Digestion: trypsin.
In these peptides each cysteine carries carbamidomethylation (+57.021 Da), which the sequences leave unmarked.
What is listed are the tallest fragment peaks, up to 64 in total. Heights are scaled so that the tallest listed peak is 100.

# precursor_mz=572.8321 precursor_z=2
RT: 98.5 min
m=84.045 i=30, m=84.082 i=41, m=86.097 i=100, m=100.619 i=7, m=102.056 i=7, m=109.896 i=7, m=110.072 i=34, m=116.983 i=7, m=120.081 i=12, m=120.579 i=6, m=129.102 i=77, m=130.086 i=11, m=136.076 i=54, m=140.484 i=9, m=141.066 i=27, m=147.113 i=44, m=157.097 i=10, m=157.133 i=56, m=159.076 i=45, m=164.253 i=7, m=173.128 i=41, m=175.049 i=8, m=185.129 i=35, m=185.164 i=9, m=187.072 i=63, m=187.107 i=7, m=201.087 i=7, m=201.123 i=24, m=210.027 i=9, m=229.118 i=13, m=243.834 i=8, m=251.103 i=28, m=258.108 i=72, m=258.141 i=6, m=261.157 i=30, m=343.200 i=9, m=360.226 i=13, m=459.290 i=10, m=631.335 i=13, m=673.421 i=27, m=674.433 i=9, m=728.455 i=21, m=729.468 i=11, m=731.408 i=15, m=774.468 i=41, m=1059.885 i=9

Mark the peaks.
y1 +K 147.11 | y2 +N 261.16 | y3 +V 360.23 | y4 +V 459.29 | y6 +TL 673.42 | y7 +T 774.47 | b2 +GE 187.07 | b3 +A 258.11 | y1-H2O 129.10 | y1-NH3 130.09 | y3-NH3 343.20 | a2 159.08 | internal-AL-CO 157.13 | internal-AL 185.13 | internal-EA 201.09 | imm. E-H2O 84.05 | imm. K-NH3 84.08 | imm. L/I 86.10 | imm. E 102.06

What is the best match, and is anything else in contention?
GEALTTLVVNK - 0.99

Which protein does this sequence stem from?
Chaperonin GroEL (groEL, P42383, Helicobacter pylori), residues 255 to 265.

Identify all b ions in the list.
b2 and b3.

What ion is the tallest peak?
mz=86.097; ion=imm. L/I; description=the immonium ion of leucine or isoleucine